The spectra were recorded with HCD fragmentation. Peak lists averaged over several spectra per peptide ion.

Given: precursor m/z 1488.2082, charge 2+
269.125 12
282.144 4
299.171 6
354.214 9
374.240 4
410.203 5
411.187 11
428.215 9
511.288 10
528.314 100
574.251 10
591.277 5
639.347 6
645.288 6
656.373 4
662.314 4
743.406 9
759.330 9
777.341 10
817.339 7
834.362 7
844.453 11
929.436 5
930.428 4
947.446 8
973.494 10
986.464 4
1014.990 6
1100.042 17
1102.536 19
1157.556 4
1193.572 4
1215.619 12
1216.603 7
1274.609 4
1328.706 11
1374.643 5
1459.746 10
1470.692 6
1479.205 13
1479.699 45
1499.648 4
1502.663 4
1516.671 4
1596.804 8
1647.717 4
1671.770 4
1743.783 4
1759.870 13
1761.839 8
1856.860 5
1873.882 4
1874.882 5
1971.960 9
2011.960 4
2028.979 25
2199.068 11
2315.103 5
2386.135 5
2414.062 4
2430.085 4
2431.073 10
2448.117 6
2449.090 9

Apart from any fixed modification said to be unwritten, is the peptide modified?
No, there is none to report.

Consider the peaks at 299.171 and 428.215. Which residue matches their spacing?
A residue mass of 129.043, that of glutamate (E), matches the observed gap of 129.044.

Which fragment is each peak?
* 374.240 = y3 +NIK
* 528.314 = y5 +PG
* 656.373 = y6 +Q
* 743.406 = y7 +S
* 844.453 = y8 +T
* 973.494 = y9 +E
* 1102.536 = y10 +E
* 1215.619 = y11 +I
* 1328.706 = y12 +L
* 1459.746 = y13 +M
* 1596.804 = y14 +H
* 1759.870 = y15 +Y
* 1874.882 = y16 +D
* 1971.960 = y17 +P
* 2028.979 = y18 +G
* 1014.990 = y18(2+)
* 2199.068 = y20 +GI
* 1100.042 = y20(2+)
* 1157.556 = y21(2+) +D
* 1274.609 = y23(2+) +YA
* 1374.643 = y25(2+) +AE
* 299.171 = b3 +QVA
* 428.215 = b4 +E
* 591.277 = b5 +Y
* 662.314 = b6 +A
* 777.341 = b7 +D
* 834.362 = b8 +G
* 947.446 = b9 +I
* 1516.671 = b14
* 1647.717 = b15 +M
* 1873.882 = b17 +LI
* 2448.117 = b22
* 511.288 = y5-NH3
* 639.347 = y6-NH3
* 2011.960 = y18-NH3
* 282.144 = b3-NH3
* 410.203 = b4-H2O
* 411.187 = b4-NH3
* 574.251 = b5-NH3
* 645.288 = b6-NH3
* 759.330 = b7-H2O
* 817.339 = b8-NH3
* 929.436 = b9-H2O
* 930.428 = b9-NH3
* 1499.648 = b14-NH3
* 1743.783 = b16-NH3
* 1856.860 = b17-NH3
* 2430.085 = b22-H2O
* 2431.073 = b22-NH3
* 1479.205 = precursor-H2O(2+)
* 1479.699 = precursor-NH3(2+)
* 269.125 = int. PGN
* 1216.603 = y11+i
* 2449.090 = b22+i

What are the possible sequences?
QVAEYADGIGPDYHMLIEETSQPGNIK
Estimated confidence: 0.99

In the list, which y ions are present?
y3, y5, y6, y7, y8, y9, y10, y11, y12, y13, y14, y15, y16, y17, y18, y20, y21, y23 and y25.

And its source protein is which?
Glycerophosphodiester phosphodiesterase, periplasmic (glpQ, P09394), residues 269 to 295.

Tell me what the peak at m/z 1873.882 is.
The signal at m/z 1873.882 corresponds to b17, namely the first 17 residues (QVAEYADGIGPDYHMLI), charge 1+.